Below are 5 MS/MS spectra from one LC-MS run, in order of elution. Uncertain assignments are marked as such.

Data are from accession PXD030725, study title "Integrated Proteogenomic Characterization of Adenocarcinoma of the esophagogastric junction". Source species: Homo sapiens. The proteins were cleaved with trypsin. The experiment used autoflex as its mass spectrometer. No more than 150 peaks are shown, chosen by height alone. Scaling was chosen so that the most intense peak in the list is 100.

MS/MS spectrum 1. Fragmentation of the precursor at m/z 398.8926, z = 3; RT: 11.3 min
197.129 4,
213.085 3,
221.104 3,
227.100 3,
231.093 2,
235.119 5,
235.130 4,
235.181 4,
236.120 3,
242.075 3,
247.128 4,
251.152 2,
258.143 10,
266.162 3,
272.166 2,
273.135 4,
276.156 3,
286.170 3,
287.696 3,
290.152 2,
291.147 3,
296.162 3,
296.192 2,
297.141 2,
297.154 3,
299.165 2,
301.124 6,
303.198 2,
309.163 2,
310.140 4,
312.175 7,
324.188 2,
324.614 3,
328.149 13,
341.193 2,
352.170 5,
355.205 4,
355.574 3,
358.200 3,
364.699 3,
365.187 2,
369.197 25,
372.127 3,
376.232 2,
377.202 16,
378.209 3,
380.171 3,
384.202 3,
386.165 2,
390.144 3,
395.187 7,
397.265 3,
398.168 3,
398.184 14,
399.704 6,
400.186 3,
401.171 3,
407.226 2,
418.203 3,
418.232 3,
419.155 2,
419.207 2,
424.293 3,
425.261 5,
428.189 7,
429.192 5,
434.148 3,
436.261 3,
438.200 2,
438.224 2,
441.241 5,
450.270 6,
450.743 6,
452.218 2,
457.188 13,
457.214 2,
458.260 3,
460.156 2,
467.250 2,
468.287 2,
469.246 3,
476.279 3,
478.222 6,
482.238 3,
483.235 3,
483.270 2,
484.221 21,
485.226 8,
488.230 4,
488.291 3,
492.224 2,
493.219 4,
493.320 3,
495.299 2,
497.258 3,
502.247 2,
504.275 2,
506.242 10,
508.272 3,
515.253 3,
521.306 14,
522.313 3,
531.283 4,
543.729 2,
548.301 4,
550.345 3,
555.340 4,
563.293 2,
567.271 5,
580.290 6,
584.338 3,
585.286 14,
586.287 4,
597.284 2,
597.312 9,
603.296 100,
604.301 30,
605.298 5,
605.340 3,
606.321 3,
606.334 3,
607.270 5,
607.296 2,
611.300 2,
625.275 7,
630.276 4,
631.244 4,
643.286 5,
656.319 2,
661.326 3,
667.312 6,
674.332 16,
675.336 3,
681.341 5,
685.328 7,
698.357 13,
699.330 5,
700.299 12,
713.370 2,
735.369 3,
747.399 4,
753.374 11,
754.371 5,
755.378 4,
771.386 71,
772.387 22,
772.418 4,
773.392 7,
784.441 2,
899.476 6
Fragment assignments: 276.156 (y2 +EK), 377.202 (y3 +T), 506.242 (y4 +E), 603.296 (y5 +P), 674.332 (y6 +A), 771.386 (y7 +P), 899.476 (y8 +K), 548.301 (y10^2+ +T(-18.01)I), 296.192 (b3 +VT(-18.01)I), 424.293 (b4 +K), 258.143 (y2-H2O), 488.230 (y4-H2O), 585.286 (y5-H2O), 656.319 (y6-H2O), 753.374 (y7-H2O), 441.241 (y8-H2O^2+), 310.140 (int(PET-H2O)), 328.149 (int(PET)), 457.188 (int(PETE)), 378.209 (y3 M+1), 586.287 (y5-H2O M+1), 604.301 (y5 M+1), 675.336 (y6 M+1), 754.371 (y7-H2O M+1), 755.378 (y7-H2O M+2), 772.387 (y7 M+1), 773.392 (y7 M+2)
Rank 1: VT(-18.01)IKPAPETEK
Estimated confidence: 0.85
Runners-up: n/a
Molecular formula: C54H91N13O17
Precursor mass error: -8.0 ppm
Matched intensity: 43%
Backbone bonds with an ion: 8 of 10
Measured neutral mass: 1193.656 Da

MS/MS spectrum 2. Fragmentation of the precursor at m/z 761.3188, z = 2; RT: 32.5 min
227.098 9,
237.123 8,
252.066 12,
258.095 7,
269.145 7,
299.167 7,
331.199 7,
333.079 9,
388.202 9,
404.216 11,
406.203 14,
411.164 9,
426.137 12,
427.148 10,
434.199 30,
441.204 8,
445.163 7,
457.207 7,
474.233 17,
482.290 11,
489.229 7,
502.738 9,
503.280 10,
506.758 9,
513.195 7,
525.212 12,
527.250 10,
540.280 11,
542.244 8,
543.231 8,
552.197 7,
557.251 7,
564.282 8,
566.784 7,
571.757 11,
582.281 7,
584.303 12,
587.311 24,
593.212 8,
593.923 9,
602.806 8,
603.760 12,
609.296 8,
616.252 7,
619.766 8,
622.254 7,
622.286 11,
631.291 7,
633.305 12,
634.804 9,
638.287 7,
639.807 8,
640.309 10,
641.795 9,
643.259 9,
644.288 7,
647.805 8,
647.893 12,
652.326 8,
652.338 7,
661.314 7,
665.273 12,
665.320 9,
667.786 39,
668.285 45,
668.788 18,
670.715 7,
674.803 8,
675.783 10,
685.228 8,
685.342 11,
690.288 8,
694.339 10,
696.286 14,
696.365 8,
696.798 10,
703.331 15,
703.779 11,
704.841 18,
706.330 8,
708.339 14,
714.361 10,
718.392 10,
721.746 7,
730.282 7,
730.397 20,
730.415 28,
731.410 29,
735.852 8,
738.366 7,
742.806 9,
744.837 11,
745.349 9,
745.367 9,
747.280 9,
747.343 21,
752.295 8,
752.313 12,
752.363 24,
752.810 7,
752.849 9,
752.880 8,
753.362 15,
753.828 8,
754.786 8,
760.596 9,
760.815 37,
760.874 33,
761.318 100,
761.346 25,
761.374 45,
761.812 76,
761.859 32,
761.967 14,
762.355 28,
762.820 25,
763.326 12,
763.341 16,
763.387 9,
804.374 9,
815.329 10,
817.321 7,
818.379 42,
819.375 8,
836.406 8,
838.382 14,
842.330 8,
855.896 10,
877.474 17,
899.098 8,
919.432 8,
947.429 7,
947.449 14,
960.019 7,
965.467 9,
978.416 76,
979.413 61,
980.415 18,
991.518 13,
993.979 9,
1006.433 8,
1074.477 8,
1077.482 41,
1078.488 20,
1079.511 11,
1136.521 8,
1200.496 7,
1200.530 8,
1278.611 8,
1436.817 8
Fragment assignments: 474.233 (y4), 587.311 (y5 +L), 747.343 (y6 +C(+57.02)), 818.379 (y7 +A), 978.416 (y8 +C(+57.02)), 1077.482 (y9 +V), 667.786 (y11^2+ +PC(+57.02)), 696.286 (y12^2+ +G), 543.231 (b5), 457.207 (y4-NH3), 426.137 (b4-H2O), 525.212 (b5-H2O), 752.313 (precursor-NH3^2+), 760.815 (precursor^2+), 668.285 (y11^2+ M+1), 668.788 (y11^2+ M+2), 752.810 (precursor-NH3^2+ M+1), 761.318 (precursor^2+ M+1), 819.375 (y7 M+1), 979.413 (y8 M+1), 980.415 (y8 M+2), 1078.488 (y9 M+1)
Rank 1: EGPC(+57.02)VC(+57.02)AC(+57.02)LSDRP with an M+1 precursor
Estimated confidence: 0.99
Runners-up: n/a
Molecular formula: C59H97N19O22S3
Matched intensity: 30%
Backbone bonds with an ion: 8 of 12
Measured neutral mass: 1520.623 Da (M+1 peak)

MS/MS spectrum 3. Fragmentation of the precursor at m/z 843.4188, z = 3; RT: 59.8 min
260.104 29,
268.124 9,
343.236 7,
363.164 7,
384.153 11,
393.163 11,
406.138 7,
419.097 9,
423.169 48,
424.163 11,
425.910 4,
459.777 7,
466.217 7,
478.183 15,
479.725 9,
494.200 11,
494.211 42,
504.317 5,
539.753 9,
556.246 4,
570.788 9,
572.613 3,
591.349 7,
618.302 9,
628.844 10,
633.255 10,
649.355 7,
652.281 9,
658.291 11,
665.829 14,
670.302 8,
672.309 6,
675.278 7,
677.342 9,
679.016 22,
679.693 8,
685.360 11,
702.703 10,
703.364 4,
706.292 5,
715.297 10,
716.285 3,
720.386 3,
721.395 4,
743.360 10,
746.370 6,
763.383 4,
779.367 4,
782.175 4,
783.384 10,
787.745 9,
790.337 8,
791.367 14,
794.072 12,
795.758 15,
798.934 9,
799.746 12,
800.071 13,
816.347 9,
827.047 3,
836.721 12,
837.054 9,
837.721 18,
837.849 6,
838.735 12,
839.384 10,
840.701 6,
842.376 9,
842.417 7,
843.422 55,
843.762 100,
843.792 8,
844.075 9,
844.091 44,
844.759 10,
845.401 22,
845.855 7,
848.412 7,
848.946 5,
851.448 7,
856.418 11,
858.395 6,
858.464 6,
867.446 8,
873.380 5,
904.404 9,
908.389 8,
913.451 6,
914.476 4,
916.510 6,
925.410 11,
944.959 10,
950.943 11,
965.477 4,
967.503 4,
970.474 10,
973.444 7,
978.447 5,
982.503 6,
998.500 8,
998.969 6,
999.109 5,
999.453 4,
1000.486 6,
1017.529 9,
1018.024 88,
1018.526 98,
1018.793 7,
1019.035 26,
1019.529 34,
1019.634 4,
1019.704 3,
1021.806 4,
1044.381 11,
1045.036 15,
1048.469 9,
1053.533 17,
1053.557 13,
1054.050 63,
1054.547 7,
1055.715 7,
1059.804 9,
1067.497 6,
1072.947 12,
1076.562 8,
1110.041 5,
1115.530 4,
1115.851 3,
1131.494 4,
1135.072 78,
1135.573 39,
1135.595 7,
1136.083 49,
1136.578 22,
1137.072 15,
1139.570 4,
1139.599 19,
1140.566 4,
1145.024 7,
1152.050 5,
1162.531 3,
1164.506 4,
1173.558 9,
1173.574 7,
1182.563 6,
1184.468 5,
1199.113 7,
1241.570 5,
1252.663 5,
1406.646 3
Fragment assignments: 504.317 (y4), 591.349 (y5 +S), 720.386 (y6 +E), 914.476 (y8 +GH), 1139.599 (y10 +PQ), 1252.663 (y11 +L), 1018.024 (y18^2+), 1053.557 (y19^2+ +A), 702.703 (y19^3+), 1135.072 (y20^2+ +Y), 1199.113 (y21^2+ +Q), 799.746 (y21^3+), 260.104 (b2 +MQ), 423.169 (b3 +Y), 494.211 (b4 +A), 706.292 (b6 +PN(+0.98)), 703.364 (y6-NH3), 1045.036 (y19-NH3^2+), 406.138 (b3-NH3), 1182.563 (b21-H2O^2+), 843.422 (precursor^3+), 363.164 (int(QYA)), 670.302 (int(PN(+0.98)TQVE)), 843.762 (precursor^3+ M+1), 844.091 (precursor^3+ M+2), 1018.526 (y18^2+ M+1), 1019.035 (y18^2+ M+2), 1019.529 (y18^2+ M+3), 1135.573 (y20^2+ M+1), 1136.083 (y20^2+ M+2), 1136.578 (y20^2+ M+3)
Rank 1: MQYAPN(+0.98)TQVEILPQGHESPIFK
Estimated confidence: 0.75
Runners-up: MQYAPNTQ(+0.98)VEILPQGHESPIFK (prob. 0.10)
Measured neutral mass: 2527.235 Da

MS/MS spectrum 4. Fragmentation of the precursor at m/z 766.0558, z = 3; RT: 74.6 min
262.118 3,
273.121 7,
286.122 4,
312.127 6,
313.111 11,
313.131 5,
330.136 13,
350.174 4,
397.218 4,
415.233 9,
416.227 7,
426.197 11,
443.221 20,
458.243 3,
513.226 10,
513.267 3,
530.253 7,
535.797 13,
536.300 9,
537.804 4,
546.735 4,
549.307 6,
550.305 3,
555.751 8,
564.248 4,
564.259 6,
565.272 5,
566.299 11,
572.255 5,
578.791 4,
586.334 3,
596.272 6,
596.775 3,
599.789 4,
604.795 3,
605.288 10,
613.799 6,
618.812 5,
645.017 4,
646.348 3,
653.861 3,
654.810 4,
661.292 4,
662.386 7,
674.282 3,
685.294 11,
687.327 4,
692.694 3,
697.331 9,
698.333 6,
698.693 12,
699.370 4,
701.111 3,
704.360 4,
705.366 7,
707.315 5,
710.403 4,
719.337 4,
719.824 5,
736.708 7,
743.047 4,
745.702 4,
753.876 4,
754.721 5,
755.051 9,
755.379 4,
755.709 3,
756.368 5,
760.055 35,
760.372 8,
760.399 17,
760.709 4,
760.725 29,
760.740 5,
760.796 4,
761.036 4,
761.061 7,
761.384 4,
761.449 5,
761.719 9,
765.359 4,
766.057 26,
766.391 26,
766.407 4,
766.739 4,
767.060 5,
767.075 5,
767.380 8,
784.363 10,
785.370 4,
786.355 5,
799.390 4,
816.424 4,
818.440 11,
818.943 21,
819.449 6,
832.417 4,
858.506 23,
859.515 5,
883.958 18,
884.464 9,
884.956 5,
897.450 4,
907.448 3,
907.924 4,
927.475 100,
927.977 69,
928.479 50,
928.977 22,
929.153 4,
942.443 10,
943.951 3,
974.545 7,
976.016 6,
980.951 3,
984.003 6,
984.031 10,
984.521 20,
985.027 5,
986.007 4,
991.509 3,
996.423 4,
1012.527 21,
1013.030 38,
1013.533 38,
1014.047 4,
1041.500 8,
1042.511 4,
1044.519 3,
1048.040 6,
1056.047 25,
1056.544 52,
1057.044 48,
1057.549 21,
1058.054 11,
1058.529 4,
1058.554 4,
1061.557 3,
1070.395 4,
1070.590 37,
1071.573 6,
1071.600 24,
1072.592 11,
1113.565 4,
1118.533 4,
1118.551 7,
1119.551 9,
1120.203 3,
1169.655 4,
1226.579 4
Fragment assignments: 549.307 (y5), 662.386 (y6 +I), 761.449 (y7 +V), 858.506 (y8 +P), 1070.590 (y10 +PD), 535.797 (y10^2+), 1169.655 (y11 +V), 653.861 (y12^2+ +H), 710.403 (y13^2+ +I), 818.440 (y15^2+ +ES), 883.958 (y16^2+ +M), 927.475 (y17^2+ +S), 984.031 (y18^2+ +L), 1012.527 (y19^2+ +G), 1056.047 (y20^2+ +S), 704.360 (y20^3+), 273.121 (b3 +ANS), 330.136 (b4 +G), 443.221 (b5 +L), 530.253 (b6 +S), 661.292 (b7 +M), 564.259 (b11^2+), 1226.579 (b12 +V), 613.799 (b12^2+), 719.824 (b14^2+ +PD), 312.127 (b4-H2O), 313.111 (b4-NH3), 426.197 (b5-NH3), 513.226 (b6-NH3), 555.751 (b11-NH3^2+), 604.795 (b12-H2O^2+), 605.288 (b12-NH3^2+), 760.055 (precursor-H2O^3+), 760.372 (precursor-NH3^3+), 766.057 (precursor^3+), 536.300 (y10^2+ M+1), 760.709 (precursor-NH3^3+ M+1), 766.391 (precursor^3+ M+1), 818.943 (y15^2+ M+1), 819.449 (y15^2+ M+2), 859.515 (y8 M+1), 884.464 (y16^2+ M+1), 927.977 (y17^2+ M+1), 928.479 (y17^2+ M+2), 928.977 (y17^2+ M+3), 1013.030 (y19^2+ M+1), 1013.533 (y19^2+ M+2), 1056.544 (y20^2+ M+1), 1057.044 (y20^2+ M+2), 1057.549 (y20^2+ M+3), 1071.600 (y10 M+1)
Rank 1: ANSGLSMESIHVPDPVISIAMK
Estimated confidence: 0.98
Runners-up: n/a
Molecular formula: C99H166N26O32S2
Precursor mass error: -6.4 ppm
Matched intensity: 62%
Backbone bonds with an ion: 14 of 21
Measured neutral mass: 2295.146 Da

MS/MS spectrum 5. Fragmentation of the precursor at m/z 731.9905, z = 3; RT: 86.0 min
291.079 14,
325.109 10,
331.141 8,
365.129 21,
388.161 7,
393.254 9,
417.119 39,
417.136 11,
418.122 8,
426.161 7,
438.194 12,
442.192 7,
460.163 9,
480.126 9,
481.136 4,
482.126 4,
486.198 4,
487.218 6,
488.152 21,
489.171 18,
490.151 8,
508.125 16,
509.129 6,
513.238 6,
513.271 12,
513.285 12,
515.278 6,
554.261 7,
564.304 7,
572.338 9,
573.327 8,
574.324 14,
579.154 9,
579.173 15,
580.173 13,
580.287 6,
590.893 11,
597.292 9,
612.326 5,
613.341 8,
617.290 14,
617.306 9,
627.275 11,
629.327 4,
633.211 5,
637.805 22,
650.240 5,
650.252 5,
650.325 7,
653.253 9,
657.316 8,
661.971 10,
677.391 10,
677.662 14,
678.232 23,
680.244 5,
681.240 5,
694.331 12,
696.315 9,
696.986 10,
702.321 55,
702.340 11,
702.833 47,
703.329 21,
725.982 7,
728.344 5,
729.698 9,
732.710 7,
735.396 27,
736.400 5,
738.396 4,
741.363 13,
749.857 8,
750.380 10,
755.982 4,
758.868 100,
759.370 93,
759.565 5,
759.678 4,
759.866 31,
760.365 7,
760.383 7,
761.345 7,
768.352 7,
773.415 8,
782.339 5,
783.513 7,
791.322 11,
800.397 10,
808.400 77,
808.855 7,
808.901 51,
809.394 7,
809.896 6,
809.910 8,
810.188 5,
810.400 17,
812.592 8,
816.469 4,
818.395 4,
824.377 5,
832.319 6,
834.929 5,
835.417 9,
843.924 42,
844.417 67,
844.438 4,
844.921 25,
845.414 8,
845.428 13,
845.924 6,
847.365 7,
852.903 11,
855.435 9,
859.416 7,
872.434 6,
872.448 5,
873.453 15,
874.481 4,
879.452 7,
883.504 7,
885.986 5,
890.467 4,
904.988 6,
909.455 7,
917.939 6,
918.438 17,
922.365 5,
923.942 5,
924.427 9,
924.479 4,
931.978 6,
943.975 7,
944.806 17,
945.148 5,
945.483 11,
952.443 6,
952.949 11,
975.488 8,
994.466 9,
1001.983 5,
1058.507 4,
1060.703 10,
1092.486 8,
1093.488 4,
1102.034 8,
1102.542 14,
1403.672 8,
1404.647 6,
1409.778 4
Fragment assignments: 572.338 (y4), 735.396 (y5 +Y), 872.448 (y6 +H), 580.287 (y8^2+ +TW), 637.805 (y9^2+ +D), 1403.672 (y10 +E), 702.321 (y10^2+), 758.868 (y11^2+ +I), 808.400 (y12^2+ +V), 843.924 (y13^2+ +A), 923.942 (y14^2+ +C(+57.02)), 952.443 (y15^2+ +G), 291.079 (b2 +C(+39.99)F), 508.125 (b4 +GC(+57.02)), 579.173 (b5 +A), 678.232 (b6 +V), 791.322 (b7 +I), 855.435 (y6-NH3), 749.857 (y11-H2O^2+), 834.929 (y13-H2O^2+), 835.417 (y13-NH3^2+), 650.240 (a6), 725.982 (precursor-H2O^3+), 331.141 (int(C(+57.02)AV)), 365.129 (int(FGC(+57.02))), 388.161 (int(GC(+57.02)AV)), 509.129 (b4 M+1), 736.400 (y5 M+1), 759.370 (y11^2+ M+1), 759.866 (y11^2+ M+2), 760.365 (y11^2+ M+3), 808.901 (y12^2+ M+1), 952.949 (y15^2+ M+1)
Rank 1: C(+39.99)FGC(+57.02)AVIEDTWHYFLHR
Estimated confidence: 0.75
Runners-up: n/a
Measured neutral mass: 2192.950 Da